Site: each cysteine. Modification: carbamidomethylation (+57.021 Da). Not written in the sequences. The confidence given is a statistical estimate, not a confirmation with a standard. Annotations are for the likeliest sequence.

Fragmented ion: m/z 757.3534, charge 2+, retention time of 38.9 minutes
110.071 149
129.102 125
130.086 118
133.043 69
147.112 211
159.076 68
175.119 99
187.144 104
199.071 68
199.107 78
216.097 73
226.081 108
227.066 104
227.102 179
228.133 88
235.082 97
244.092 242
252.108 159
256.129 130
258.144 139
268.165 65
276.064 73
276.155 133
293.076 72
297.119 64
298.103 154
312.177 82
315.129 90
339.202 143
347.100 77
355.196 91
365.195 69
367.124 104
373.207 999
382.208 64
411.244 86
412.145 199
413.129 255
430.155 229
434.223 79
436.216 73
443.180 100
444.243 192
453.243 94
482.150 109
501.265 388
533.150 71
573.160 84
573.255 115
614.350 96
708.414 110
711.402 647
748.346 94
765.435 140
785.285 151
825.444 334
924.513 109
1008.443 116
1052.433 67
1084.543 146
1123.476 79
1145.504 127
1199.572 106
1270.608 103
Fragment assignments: 147.112 [y1+], 276.155 [y2+], 373.207 [y3+], 444.243 [y4+], 501.265 [y5+], 614.350 [y6+], 711.402 [y7+], 825.444 [y8+], 924.513 [y9+], 1084.543 [y10+], 1199.572 [y11+], 1270.608 [y12+], 244.092 [b2+], 315.129 [b3+], 430.155 [b4+], 129.102 [y1-H2O+], 130.086 [y1-NH3+], 258.144 [y2-H2O+], 355.196 [y3-H2O+], 226.081 [b2-H2O+], 227.066 [b2-NH3+], 297.119 [b3-H2O+], 298.103 [b3-NH3+], 412.145 [b4-H2O+], 413.129 [b4-NH3+], 573.160 [b5-NH3+], 785.285 [b7-H2O+], 1123.476 [b11-H2O+], 216.097 [a2+], 748.346 [parent-H2O++], 199.107 [internal-PE-CO], 227.102 [internal-PE], 268.165 [internal-PLG], 276.064 [internal-N[Deamidated]C], 339.202 [internal-PLGA], 347.100 [internal-AN[Deamidated]C], 382.208 [internal-NPLG], 133.043 [C(cam) immonium]
Call: QDAN[Deamidated]CVNPLGAPEK
Conf.: 0.99
PTMs: deamidation on N4
Precursor error: +2.9 ppm
Explained intensity: 72%
From protein: Receptor-type tyrosine-protein phosphatase C (PTPRC, P08575)
Protein's organism: Homo sapiens

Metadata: The sample was obtained from Homo sapiens. Experimental condition: clinical group: histologically normal; time: adult; material: B cells; extract: basic reversed-phase peptide fractionation; method: basic reversed-phase fractionation, LTQ Orbitrap Elite; fraction: 17. Proteins were subjected to digestion with trypsin. Peptides were fragmented with HCD.